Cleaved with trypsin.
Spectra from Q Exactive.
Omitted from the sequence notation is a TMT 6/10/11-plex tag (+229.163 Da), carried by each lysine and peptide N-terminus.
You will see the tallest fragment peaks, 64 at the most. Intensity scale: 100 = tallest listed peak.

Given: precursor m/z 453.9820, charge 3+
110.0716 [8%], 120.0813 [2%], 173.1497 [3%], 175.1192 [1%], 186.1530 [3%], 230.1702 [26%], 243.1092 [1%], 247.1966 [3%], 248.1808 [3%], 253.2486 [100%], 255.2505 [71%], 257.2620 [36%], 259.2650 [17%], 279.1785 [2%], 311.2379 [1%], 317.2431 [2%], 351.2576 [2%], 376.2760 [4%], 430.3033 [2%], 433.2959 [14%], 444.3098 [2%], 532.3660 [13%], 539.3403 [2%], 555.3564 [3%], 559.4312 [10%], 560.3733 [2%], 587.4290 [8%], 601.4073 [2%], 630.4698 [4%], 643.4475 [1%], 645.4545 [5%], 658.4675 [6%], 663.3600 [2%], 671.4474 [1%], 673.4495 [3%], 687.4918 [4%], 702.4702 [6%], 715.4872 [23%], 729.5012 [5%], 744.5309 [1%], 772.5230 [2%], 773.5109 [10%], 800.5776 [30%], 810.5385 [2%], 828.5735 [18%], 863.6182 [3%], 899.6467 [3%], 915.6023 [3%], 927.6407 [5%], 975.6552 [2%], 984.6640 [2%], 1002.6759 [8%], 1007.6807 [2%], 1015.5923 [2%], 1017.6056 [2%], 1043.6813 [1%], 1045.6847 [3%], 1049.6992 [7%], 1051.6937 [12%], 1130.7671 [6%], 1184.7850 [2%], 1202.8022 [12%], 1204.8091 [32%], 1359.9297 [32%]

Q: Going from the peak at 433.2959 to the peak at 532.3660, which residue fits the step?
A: For a gap of 99.0701, the match is valine (V), with residue mass 99.0684.

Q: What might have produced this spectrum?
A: KAGIVGK (99%)

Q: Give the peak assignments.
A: 376.2760 -> y1; 433.2959 -> y2; 532.3660 -> y3; 645.4545 -> y4; 702.4702 -> y5; 773.5109 -> y6; 587.4290 -> b1; 658.4675 -> b2; 715.4872 -> b3; 828.5735 -> b4; 927.6407 -> b5; 984.6640 -> b6; 559.4312 -> a1; 630.4698 -> a2; 687.4918 -> a3; 800.5776 -> a4; 899.6467 -> a5; 1359.9297 -> p; 230.1702 -> cleaved tag

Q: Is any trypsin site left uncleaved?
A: Yes, 1: after K1.